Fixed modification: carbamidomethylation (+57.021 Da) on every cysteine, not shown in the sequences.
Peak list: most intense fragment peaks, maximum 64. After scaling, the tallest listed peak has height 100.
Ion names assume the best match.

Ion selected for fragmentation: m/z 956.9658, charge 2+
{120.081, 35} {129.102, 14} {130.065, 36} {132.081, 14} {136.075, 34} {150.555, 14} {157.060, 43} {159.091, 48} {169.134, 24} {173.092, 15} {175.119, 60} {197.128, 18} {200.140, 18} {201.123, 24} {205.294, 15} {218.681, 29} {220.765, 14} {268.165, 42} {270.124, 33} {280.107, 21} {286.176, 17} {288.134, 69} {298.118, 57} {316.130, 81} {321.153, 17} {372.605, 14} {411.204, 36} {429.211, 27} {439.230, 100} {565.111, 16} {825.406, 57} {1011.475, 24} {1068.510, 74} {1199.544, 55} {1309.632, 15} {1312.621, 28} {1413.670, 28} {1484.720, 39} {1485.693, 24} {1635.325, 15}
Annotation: [(175.119, "y1 +R"), (439.230, "y3 +TY"), (825.406, "y7"), (1011.475, "y8 +W"), (1068.510, "y9 +G"), (1199.544, "y10 +M"), (1312.621, "y11 +L"), (1413.670, "y12 +T"), (1484.720, "y13 +A"), (316.130, "b2 +EW"), (429.211, "b3 +L"), (321.153, "y2-NH3"), (298.118, "b2-H2O"), (411.204, "b3-H2O"), (288.134, "a2"), (173.092, "internal AT"), (268.165, "internal LAT-H2O"), (286.176, "internal LAT"), (136.075, "imm(Y)"), (159.091, "imm(W)")]
Suggested sequence: EWLATLMGWGLTDTYR (99%)
Molecular formula: C88H129N21O25S
Calculated mass: 1911.9189 Da
Intensity explained: 68%
Bonds covered: 10 of 15
Organism: Proteus mirabilis
Observed mass: 1911.917 Da
Order taken from the database: E1-W2, G10-D13, T14-Y15

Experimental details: Species listed for the study: Candida albicans and Proteus mirabilis HI4320. Conditions of this sample: strain: HI4320; medium: KBM cell culture medium; treatment: none (unconditioned medium); time: 5 h. For digestion, trypsin was used. Analysis was carried out on Q Exactive HF.